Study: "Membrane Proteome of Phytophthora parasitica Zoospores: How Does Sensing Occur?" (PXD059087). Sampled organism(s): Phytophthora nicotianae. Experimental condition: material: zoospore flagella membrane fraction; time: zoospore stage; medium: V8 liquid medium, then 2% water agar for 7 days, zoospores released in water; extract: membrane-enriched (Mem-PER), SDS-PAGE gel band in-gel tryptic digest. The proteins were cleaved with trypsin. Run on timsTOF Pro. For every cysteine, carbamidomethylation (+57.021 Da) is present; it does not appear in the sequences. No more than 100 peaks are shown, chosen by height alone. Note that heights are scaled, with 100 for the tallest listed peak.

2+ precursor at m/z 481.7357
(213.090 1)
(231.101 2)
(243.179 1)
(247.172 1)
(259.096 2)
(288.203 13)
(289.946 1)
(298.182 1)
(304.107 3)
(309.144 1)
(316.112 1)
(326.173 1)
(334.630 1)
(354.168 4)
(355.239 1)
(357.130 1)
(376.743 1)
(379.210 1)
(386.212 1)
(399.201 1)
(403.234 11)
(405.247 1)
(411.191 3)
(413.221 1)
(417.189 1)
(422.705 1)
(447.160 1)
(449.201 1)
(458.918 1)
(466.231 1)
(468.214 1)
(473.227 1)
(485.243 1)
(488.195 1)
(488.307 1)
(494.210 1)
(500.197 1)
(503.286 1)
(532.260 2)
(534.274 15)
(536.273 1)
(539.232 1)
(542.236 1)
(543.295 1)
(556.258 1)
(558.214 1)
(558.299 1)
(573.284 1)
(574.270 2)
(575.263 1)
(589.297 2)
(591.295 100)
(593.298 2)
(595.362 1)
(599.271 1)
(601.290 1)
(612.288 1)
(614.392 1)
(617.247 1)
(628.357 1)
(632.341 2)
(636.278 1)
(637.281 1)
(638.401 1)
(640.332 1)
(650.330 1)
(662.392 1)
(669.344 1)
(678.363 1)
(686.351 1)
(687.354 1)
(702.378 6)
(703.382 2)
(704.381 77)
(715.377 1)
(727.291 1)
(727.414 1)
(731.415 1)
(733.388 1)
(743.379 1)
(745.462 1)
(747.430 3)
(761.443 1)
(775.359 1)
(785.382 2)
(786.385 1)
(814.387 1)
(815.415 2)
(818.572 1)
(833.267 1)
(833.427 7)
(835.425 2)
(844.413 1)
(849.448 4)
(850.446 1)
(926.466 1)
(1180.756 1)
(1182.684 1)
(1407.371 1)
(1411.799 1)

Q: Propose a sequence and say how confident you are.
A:
- EELGMDIR - near certain

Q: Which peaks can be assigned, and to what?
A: {"231.101": "a2", "259.096": "b2", "288.203": "y2", "354.168": "b3-18", "386.212": "y3-17", "403.234": "y3", "411.191": "b4-18", "473.227": "precursor-17^2+", "534.274": "y4", "542.236": "b5-18", "573.284": "y5-18", "574.270": "y5-17", "591.295": "y5", "704.381": "y6", "815.415": "y7-18", "833.427": "y7"}

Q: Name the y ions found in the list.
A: y2, y3, y4, y5, y6 and y7.

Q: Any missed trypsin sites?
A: Zero missed sites.

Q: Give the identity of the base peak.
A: Peak at m/z 591.295, assigned y5: the last 5 residues (GMDIR), charge 1+.

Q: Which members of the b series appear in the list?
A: b2.